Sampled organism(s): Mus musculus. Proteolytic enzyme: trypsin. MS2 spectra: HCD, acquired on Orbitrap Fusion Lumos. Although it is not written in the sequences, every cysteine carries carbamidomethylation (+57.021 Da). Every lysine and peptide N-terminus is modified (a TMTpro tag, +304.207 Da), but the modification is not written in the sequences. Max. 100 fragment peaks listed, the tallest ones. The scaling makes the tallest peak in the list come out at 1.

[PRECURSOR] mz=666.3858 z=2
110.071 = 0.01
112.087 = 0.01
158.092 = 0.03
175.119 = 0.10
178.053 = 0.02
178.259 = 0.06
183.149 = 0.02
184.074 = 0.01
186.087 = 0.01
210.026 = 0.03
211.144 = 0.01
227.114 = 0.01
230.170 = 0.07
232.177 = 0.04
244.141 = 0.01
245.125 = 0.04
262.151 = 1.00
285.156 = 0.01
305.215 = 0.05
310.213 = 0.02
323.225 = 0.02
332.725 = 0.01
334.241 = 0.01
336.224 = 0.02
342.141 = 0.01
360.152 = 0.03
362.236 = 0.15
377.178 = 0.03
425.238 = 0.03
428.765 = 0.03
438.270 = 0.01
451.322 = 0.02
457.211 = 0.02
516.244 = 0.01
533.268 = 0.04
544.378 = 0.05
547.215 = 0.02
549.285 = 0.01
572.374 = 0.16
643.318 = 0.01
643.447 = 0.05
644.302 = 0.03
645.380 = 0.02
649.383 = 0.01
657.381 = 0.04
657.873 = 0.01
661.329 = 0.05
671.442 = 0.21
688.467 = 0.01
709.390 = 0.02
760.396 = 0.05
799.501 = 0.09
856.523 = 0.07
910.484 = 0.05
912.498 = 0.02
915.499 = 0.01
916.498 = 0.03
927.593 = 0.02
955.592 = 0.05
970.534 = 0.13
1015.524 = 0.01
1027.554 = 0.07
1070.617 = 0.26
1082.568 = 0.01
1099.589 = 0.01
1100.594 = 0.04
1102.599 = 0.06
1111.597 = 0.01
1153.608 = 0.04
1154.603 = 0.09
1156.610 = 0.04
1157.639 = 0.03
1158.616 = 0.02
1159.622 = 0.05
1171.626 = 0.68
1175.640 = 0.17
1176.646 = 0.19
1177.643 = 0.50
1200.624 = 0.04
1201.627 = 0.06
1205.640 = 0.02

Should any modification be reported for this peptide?
No modification to report.

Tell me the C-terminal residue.
Arginine, R.

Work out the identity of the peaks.
175.119 is y1 +R | 262.151 is y2 +S | 377.178 is y3 +D | 533.268 is y5 +GV | 661.329 is y6 +Q | 760.396 is y7 +V | 970.534 is y9 +PL | 362.236 is b1 +G | 572.374 is b3 +PL | 671.442 is b4 +V | 799.501 is b5 +Q | 856.523 is b6 +G | 955.592 is b7 +V | 1070.617 is b8 +D | 158.092 is y1-NH3 | 244.141 is y2-H2O | 245.125 is y2-NH3 | 360.152 is y3-NH3 | 516.244 is y5-NH3 | 643.318 is y6-H2O | 644.302 is y6-NH3 | 334.241 is a1 | 544.378 is a3 | 643.447 is a4 | 927.593 is a7 | 657.381 is parent-H2O²⁺ | 657.873 is parent-NH3²⁺ | 183.149 is internal PL-CO | 186.087 is internal QG | 211.144 is internal PL | 285.156 is internal VQG | 310.213 is internal PLV | 438.270 is internal PLVQ | 112.087 is imm(R-NH3) | 305.215 is intact tag

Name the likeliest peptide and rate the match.
GPLVQGVDSR
Confidence: 0.99
Alternatives: nothing close

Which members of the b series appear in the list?
b1, b3, b4, b5, b6, b7 and b8.

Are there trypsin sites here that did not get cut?
None present.

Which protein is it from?
Titin (Ttn, A2ASS6), residues 3746 to 3755.